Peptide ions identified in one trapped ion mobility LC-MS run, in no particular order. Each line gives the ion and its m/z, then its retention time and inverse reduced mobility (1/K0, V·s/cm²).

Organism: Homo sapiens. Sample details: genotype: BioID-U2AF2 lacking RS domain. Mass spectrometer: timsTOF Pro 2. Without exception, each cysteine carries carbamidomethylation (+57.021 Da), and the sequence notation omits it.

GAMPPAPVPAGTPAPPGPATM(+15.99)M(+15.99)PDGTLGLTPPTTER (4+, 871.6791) RT 79.4 min; 1/K0 = 1.113
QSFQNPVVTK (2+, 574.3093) RT 43.5 min; 1/K0 = 0.913
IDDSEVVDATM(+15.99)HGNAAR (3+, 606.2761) RT 46.6 min; 1/K0 = 0.905
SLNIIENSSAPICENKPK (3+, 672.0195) RT 57.3 min; 1/K0 = 0.932
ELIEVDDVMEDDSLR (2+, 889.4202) RT 80.7 min; 1/K0 = 1.119
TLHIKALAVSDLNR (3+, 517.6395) RT 56.3 min; 1/K0 = 0.860
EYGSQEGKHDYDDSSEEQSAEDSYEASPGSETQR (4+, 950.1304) RT 43.4 min; 1/K0 = 0.898
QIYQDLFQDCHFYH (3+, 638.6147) RT 74.5 min; 1/K0 = 0.940
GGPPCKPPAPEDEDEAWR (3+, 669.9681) RT 49.0 min; 1/K0 = 0.879
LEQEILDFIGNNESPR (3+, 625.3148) RT 83.6 min; 1/K0 = 0.925
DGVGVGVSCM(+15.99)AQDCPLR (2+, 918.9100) RT 57.4 min; 1/K0 = 1.116
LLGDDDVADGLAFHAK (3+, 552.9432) RT 68.6 min; 1/K0 = 0.884
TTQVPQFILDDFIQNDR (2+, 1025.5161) RT 95.3 min; 1/K0 = 1.190
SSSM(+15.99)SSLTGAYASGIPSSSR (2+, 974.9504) RT 55.3 min; 1/K0 = 1.152
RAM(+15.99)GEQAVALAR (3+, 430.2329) RT 30.5 min; 1/K0 = 0.813
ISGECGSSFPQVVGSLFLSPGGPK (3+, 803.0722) RT 96.4 min; 1/K0 = 1.034
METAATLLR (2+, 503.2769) RT 55.0 min; 1/K0 = 0.878
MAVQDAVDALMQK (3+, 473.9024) RT 80.6 min; 1/K0 = 0.786
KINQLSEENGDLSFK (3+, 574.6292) RT 53.6 min; 1/K0 = 0.868
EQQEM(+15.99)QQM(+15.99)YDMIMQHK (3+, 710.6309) RT 48.7 min; 1/K0 = 0.951
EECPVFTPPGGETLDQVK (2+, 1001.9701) RT 70.4 min; 1/K0 = 1.179
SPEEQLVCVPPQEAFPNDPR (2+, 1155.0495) RT 72.0 min; 1/K0 = 1.245
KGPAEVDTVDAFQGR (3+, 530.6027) RT 50.0 min; 1/K0 = 0.838
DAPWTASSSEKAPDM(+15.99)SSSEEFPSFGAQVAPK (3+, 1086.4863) RT 74.5 min; 1/K0 = 1.096
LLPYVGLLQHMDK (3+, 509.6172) RT 80.8 min; 1/K0 = 0.859
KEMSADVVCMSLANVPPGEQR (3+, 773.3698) RT 66.9 min; 1/K0 = 0.962
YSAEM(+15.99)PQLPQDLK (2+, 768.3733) RT 58.1 min; 1/K0 = 1.057
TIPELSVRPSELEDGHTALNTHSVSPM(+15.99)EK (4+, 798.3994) RT 62.8 min; 1/K0 = 1.019
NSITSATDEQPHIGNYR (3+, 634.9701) RT 48.8 min; 1/K0 = 0.891
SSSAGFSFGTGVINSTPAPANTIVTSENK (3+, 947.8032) RT 80.6 min; 1/K0 = 1.043
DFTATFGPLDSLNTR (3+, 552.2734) RT 81.6 min; 1/K0 = 0.878
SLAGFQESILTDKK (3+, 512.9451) RT 61.2 min; 1/K0 = 0.856
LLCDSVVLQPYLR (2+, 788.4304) RT 80.8 min; 1/K0 = 1.067
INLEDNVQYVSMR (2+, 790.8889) RT 67.6 min; 1/K0 = 1.072
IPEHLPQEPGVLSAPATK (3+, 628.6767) RT 60.1 min; 1/K0 = 0.865
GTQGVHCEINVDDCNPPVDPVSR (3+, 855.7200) RT 57.9 min; 1/K0 = 0.975
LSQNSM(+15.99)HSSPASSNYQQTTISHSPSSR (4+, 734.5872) RT 32.1 min; 1/K0 = 0.987
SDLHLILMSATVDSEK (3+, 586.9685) RT 74.4 min; 1/K0 = 0.875
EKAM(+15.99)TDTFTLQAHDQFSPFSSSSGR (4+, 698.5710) RT 64.9 min; 1/K0 = 0.983
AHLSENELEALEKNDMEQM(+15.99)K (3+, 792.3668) RT 57.0 min; 1/K0 = 0.973
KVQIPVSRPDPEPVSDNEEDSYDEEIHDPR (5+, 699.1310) RT 58.1 min; 1/K0 = 0.982
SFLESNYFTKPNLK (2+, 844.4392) RT 66.8 min; 1/K0 = 1.146
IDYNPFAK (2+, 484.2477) RT 59.2 min; 1/K0 = 0.849
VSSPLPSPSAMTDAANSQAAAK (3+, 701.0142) RT 62.7 min; 1/K0 = 0.961
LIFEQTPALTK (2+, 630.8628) RT 66.2 min; 1/K0 = 0.961
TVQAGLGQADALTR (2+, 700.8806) RT 54.4 min; 1/K0 = 1.010
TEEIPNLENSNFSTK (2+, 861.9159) RT 62.2 min; 1/K0 = 1.099
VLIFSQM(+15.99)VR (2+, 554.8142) RT 60.9 min; 1/K0 = 0.912
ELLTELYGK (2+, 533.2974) RT 65.8 min; 1/K0 = 0.911
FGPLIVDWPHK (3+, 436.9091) RT 75.4 min; 1/K0 = 0.771
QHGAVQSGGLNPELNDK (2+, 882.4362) RT 38.4 min; 1/K0 = 1.114
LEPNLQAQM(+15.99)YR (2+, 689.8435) RT 48.4 min; 1/K0 = 0.986
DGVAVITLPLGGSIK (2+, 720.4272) RT 88.6 min; 1/K0 = 1.020
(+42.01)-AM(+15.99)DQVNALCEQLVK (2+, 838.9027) RT 78.2 min; 1/K0 = 1.117
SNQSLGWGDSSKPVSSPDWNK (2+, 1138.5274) RT 58.0 min; 1/K0 = 1.240
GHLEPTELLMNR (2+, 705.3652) RT 60.3 min; 1/K0 = 1.021
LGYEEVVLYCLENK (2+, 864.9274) RT 84.5 min; 1/K0 = 1.106